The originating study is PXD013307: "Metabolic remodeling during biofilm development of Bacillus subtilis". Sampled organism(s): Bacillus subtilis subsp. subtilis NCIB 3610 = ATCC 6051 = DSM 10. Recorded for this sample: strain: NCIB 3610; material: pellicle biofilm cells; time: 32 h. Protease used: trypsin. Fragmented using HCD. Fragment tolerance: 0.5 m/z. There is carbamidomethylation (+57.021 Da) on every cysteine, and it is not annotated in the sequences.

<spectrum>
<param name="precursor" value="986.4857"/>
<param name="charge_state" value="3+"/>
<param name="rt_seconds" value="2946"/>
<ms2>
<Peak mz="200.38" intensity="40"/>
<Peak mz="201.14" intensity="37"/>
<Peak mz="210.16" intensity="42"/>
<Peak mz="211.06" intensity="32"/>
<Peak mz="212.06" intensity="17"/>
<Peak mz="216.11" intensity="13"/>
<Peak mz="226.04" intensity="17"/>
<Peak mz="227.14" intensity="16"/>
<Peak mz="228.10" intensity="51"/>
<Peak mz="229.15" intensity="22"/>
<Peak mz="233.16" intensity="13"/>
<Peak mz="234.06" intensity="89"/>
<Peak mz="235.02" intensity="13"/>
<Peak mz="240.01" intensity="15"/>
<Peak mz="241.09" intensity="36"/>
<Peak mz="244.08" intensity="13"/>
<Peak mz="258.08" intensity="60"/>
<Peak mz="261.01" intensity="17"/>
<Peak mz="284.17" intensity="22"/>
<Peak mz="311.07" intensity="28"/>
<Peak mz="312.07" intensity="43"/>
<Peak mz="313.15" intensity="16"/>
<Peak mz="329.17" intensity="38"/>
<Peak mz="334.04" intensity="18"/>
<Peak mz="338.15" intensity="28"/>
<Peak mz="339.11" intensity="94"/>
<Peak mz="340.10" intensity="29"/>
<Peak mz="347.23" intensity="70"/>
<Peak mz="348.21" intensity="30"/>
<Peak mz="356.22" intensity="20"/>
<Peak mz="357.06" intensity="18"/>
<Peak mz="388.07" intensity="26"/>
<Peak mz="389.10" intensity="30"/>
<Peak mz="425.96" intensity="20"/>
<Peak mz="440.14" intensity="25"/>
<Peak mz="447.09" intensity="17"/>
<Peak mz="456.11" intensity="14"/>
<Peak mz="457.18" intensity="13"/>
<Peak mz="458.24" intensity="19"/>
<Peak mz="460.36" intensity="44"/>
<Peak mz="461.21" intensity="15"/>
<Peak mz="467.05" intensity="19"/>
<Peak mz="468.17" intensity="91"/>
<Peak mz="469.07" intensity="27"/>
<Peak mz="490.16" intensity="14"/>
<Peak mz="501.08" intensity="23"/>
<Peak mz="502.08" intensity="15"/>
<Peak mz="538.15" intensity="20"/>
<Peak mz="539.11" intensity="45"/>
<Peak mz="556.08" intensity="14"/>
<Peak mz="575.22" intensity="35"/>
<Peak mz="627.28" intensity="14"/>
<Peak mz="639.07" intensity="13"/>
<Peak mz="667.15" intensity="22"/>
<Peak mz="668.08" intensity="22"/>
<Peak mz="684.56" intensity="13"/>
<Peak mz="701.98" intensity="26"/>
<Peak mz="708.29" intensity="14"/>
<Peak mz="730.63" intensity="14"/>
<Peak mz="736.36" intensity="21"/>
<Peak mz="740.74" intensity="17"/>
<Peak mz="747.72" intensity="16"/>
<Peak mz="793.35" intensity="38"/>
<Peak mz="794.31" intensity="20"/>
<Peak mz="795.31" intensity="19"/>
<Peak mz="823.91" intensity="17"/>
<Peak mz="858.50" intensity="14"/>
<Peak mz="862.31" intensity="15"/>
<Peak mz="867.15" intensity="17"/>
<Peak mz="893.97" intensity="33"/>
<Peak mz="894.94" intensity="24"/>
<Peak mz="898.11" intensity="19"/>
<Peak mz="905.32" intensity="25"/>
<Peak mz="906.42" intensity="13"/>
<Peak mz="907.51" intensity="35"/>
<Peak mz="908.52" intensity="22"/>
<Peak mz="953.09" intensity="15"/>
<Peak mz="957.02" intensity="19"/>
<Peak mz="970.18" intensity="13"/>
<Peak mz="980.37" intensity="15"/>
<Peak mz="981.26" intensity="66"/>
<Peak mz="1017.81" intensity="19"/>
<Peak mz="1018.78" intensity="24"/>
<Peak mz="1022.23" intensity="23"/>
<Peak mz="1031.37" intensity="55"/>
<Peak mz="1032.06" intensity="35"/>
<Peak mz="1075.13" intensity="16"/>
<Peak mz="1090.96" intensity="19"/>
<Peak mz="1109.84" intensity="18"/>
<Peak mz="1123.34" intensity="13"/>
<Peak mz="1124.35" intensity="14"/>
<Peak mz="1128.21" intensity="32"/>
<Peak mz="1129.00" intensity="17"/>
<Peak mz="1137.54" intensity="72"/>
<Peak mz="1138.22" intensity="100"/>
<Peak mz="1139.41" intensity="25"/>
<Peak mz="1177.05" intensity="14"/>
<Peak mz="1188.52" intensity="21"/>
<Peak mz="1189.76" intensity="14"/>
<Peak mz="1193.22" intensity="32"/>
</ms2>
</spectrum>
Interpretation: QVQEAEPDGRPNVMISGQDISMDILSK (prob. 0.45); else QVQEAEPDGRPNVMISGQDISMDLLSK (prob. 0.45)
Leucine and isoleucine cannot be told apart here.
Measured neutral mass: 2956.435 Da
Peak identities (best match): [(234.06, "y2"), (347.23, "y3"), (460.36, "y4"), (575.22, "y5"), (793.35, "y7"), (906.42, "y8"), (1031.37, "y19^2"), (1137.54, "y21^2"), (228.10, "b2"), (356.22, "b3"), (216.11, "y2-H2O"), (1188.52, "y11-H2O"), (338.15, "b3-H2O"), (339.11, "b3-NH3"), (468.17, "b4-NH3"), (701.98, "b13-H2O^2"), (461.21, "y4 M+1"), (469.07, "b4-NH3 M+1"), (794.31, "y7 M+1")]